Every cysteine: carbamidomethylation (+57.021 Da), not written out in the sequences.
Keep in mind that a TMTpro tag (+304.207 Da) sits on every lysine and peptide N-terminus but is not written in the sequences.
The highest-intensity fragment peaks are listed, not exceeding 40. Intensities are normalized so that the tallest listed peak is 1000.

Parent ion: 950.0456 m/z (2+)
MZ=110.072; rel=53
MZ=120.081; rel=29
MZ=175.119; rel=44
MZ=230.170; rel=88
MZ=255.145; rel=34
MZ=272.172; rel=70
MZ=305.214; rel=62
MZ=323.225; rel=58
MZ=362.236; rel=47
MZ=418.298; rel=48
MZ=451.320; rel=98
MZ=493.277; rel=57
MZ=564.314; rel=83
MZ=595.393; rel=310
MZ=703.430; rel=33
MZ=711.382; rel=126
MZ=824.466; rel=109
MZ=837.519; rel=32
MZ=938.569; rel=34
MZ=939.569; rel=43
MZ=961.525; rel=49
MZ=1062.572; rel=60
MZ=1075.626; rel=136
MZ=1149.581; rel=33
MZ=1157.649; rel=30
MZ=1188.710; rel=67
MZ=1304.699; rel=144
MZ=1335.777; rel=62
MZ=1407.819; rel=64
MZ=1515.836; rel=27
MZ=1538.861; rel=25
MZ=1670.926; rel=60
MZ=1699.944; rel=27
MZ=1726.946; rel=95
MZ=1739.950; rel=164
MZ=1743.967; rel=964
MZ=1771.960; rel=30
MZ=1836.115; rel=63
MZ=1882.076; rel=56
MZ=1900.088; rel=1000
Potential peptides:
* GMAFLHTLEPLLPR [0.99]
Theoretical neutral mass: 1898.0773 Da; Matched intensity: 36%; Backbone bonds with an ion: 10 of 13; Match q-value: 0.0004; Species: Python bivittatus; Order not shown by the fragments: L8-E9, P10-L12
Peaks accounted for: y1 at 175.119, y2 at 272.172, y5 at 595.393, y7 at 837.519, y8 at 938.569, y9 at 1075.626, y10 at 1188.710, y11 at 1335.777, b1 at 362.236, b2 at 493.277, b3 at 564.314, b4 at 711.382, b5 at 824.466, b6 at 961.525, b7 at 1062.572, b9 at 1304.699, y2-NH3 at 255.145, b8-H2O at 1157.649, Imm-H at 110.072, Imm-F at 120.081, intact tag at 305.214

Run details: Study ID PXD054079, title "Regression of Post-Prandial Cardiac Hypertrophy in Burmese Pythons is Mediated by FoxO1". Sample source (organism): Python bivittatus. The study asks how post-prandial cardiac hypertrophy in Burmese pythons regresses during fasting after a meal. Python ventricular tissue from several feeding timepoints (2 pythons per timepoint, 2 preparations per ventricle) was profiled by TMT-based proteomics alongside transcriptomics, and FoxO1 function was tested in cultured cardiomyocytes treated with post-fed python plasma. Sample conditions: material: heart ventricle tissue; mixed: pooled feeding timepoints (TMT multiplex). Protease for the digest: trypsin. The measurements were made on Q Exactive HF-X. Where isotope peaks gave a fragment's charge, it was converted to its singly charged m/z.